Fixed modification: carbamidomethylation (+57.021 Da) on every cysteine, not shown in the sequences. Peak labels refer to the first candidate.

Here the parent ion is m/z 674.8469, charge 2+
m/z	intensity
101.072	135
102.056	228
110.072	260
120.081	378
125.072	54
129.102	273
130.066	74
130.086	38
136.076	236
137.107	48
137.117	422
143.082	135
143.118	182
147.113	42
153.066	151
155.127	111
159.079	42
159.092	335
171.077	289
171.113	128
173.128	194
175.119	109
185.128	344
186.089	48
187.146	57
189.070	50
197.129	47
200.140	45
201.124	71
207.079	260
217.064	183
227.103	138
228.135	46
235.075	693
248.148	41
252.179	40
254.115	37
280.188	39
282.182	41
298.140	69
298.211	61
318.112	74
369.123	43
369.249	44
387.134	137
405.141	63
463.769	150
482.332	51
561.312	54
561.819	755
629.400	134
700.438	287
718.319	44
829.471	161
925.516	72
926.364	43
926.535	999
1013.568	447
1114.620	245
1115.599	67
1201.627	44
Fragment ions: y1+ 185.128, y2+ 298.211, y3+ 369.249, y4+ 482.332, y5+ 629.400, y6+ 700.438, y7+ 829.471, y8+ 926.535, y8++ 463.769, y9+ 1013.568, y10+ 1114.620, b2+ 235.075, b2-CH4SO+ 171.077, b2-H2O+ 217.064, b3-H2O+ 318.112, b4-H2O+ 405.141, a2+ 207.079, internal PE 227.103, internal PEA 298.140, Imm-E 102.056, Imm-F 120.081
Peptide candidates: {"M[Oxidation]STSPEAFLALR[Label:13C(6)15N(4)]": "99%"}
Chemical formula: C52[13C]6H95N11[15N]4O19S | Precursor error: +4.5 ppm | From protein: DNA-dependent protein kinase catalytic subunit (PRKDC, P78527) | Residues: 3890-3901 | Precursor neutral mass: 1347.679 Da | Order not shown by the fragments: M1-S2

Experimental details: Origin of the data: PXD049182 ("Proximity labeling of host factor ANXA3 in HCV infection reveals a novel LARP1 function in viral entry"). Experimental condition: organism: Homo sapiens; hepatitis C virus; strain: Huh7.5; material: cell lysate streptavidin pull-down; extract: biotinylated proteins, streptavidin enrichment, in-gel trypsin digest. Digested with trypsin. Peptides were fragmented with HCD and the spectra were recorded on Q Exactive.